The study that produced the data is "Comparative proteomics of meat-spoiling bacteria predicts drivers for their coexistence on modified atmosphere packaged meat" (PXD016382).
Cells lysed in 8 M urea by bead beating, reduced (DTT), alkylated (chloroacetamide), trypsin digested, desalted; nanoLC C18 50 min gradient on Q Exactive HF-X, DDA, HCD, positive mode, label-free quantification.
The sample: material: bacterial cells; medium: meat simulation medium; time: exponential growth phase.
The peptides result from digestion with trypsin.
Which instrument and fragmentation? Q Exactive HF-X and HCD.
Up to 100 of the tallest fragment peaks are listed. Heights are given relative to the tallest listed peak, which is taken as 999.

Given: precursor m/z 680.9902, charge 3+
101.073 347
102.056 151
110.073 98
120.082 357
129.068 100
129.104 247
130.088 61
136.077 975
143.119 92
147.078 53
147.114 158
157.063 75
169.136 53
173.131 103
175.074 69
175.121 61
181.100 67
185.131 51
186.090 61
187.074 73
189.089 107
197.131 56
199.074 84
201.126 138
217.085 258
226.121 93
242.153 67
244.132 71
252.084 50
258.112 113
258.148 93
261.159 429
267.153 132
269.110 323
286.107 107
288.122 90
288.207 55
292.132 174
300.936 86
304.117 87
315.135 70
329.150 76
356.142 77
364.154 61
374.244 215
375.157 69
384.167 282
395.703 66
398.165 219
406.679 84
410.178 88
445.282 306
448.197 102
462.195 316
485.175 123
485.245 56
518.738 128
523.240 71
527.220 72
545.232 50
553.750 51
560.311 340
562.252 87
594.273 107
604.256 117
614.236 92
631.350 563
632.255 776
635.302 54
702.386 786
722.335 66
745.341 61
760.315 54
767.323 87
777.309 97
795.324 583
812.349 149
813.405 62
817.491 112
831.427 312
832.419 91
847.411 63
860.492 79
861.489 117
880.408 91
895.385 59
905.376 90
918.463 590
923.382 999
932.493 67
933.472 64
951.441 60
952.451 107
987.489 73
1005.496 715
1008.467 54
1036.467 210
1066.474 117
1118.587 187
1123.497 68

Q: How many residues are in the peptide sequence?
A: A total of 18 residues.

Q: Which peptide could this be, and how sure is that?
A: MHSEFYQLSSEAADALNK 99%

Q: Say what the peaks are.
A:
b7 923.38
imm. Y 136.08
y7 702.39
b5 632.26
y10 1005.50
y9 918.46
b6 795.32
y6 631.35
y2 261.16
imm. F 120.08
imm. Q 101.07
y5 560.31
b2 269.11
b7^2 462.20
y8 831.43
y4 445.28
internal SE 217.09
y1-H2O 129.10
b6^2 398.17
y3 374.24
b8 1036.47
y11 1118.59
internal YQ 292.13
y1 147.11
imm. E 102.06
internal LS 201.13
b8^2 518.74
internal AAD 258.11
internal SE-CO 189.09
internal SSE-H2O 286.11
internal LS-CO 173.13
imm. H 110.07
b6-H2O 777.31
b7-H2O 905.38
internal SEA 288.12
internal SSE 304.12
a6 767.32
b9^2 562.25
internal SE-H2O 199.07
b3 356.14
internal AADA 329.15
internal SS-H2O 157.06
internal AD 187.07
y10-H2O 987.49
internal SEFY 527.22
y2-NH3 244.13
internal SS 175.07
internal SSEA 375.16
b9 1123.50
internal QL 242.15
internal SEF 364.15
y1-NH3 130.09
a7 895.39
a8 1008.47
internal SS-CO 147.08
internal AL 185.13

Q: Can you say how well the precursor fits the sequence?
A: Computed m/z 680.9826, giving +11.2 ppm error.

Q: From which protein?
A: S-adenosylmethionine:tRNA ribosyltransferase-isomerase (queA, A0AB35FYP1, Leuconostoc gelidum), residues 234 to 251; the same sequence is also encoded elsewhere (other genes: 1).

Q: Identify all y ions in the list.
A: y1, y2, y3, y4, y5, y6, y7, y8, y9, y10 and y11.